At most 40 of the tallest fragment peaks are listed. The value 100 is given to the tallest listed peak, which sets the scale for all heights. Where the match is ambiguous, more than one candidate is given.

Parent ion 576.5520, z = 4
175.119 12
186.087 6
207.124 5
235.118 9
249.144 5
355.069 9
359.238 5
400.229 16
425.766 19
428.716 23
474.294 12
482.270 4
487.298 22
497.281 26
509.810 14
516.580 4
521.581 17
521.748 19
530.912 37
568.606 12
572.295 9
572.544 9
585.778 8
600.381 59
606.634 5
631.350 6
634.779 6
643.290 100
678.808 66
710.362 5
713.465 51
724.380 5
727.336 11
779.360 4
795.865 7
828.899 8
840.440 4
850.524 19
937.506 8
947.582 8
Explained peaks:
  175.119 y1
  207.124 internal PH-CO
  235.118 internal PH
  359.238 y3
  425.766 y7++
  428.716 b7++
  474.294 y8++
  487.298 y4
  509.810 y9++
  521.748 b9++
  530.912 b15+++
  568.606 b16+++
  572.295 precursor-NH3++++
  572.544 precursor-NH3++++ isotope
  585.778 b11++
  600.381 y5
  631.350 y12++
  634.779 b12-NH3++
  643.290 b12++
  678.808 b13++
  710.362 b20+++
  713.465 y6
  724.380 y14++
  727.336 b14++
  795.865 b15++
  850.524 y7
  947.582 y8
Candidates:
#1 RDAERLDADGADAPHLIQLAR (prob. 99%)
Modified residues: none; Calculated monoisotopic mass: 2302.1778 Da; Error: +0.5 ppm; Cleavages seen: 11 of 20; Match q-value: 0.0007; From protein: precorrin-2 dehydrogenase (CCNA_00024, A0A0H3C2J6); Protein positions: 241-261; Taxon: Caulobacter vibrioides

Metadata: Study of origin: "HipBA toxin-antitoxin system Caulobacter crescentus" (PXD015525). The sample comes from Caulobacter vibrioides NA1000. Cells lysed by pressure disruption, TCA/acetone protein precipitation, Lys-C/trypsin digestion, SCX fractionation, Fe-IMAC phosphopeptide enrichment; nano-LC C18 reversed phase, Q Exactive data-dependent MS/MS, positive mode. Recorded for this sample: strain: NA1000; material: cells; genotype: wild type; time: exponential phase; medium: PYE; extract: SCX fraction, IMAC phosphopeptide enrichment. Protease: trypsin. Spectra were recorded on Q Exactive using HCD fragmentation.